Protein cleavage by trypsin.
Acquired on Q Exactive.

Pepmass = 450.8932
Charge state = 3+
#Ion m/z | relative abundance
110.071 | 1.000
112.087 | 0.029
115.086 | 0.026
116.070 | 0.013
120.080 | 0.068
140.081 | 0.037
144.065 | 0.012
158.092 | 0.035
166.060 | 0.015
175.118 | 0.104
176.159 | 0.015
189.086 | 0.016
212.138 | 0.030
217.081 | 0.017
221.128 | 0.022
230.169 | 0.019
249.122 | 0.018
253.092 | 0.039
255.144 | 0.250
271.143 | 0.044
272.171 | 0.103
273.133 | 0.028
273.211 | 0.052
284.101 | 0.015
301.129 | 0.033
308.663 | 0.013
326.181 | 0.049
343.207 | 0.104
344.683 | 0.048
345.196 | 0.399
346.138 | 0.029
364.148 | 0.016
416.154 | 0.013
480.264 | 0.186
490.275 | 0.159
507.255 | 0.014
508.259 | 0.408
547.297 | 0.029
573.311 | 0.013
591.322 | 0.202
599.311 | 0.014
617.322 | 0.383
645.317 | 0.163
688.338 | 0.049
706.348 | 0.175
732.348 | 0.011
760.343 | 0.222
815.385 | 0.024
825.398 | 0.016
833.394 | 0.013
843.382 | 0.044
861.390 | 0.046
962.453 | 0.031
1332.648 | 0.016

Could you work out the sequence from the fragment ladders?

Precursor m/z 450.8932, charge 3+, neutral mass 1349.658 Da.

y ladder, read from the C-terminal end, beginning with water plus a proton (19.018):
y1 175.118: +156.100 = R
y2 272.171: +97.053 = P
y3 343.207: +71.036 = A
y4 490.275: +147.068 = F
y5 591.322: +101.047 = T
y6 706.348: +115.026 = D
Whole peptide (MH+) minus the last y ion: 644.32 = residues not identified by this step

The b series goes from the N-terminus, and its starting value is a proton (1.007):
b1 345.196: +344.189 = D with the terminal +229.16
b2 508.259: +163.063 = Y
b3 645.317: +137.058 = H
b4 760.343: +115.026 = D
b5 861.390: +101.047 = T

The peptide comes out as (+229.16)-DYHDTFAPR, calculated mass 1349.657 Da.

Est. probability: 99%
Labelled peaks:
110.071  Imm-H
112.087  Imm-R-NH3
120.080  Imm-F
158.092  y1-NH3
175.118  y1
189.086  internal-DT-CO
217.081  internal-DT
221.128  internal-TF-CO
230.169  whole tag
249.122  internal-TF
253.092  internal-HD
255.144  y2-NH3
272.171  y2
273.133  internal-YH-CO
301.129  internal-YH
326.181  y3-NH3
343.207  y3
345.196  b1
346.138  internal-DTF-H2O
364.148  internal-DTF
416.154  internal-YHD
480.264  a2
490.275  y4
508.259  b2
573.311  y5-H2O
591.322  y5
617.322  a3
645.317  b3
688.338  y6-H2O
706.348  y6
732.348  a4
760.343  b4
825.398  y7-H2O
833.394  a5
843.382  b5-H2O
861.390  b5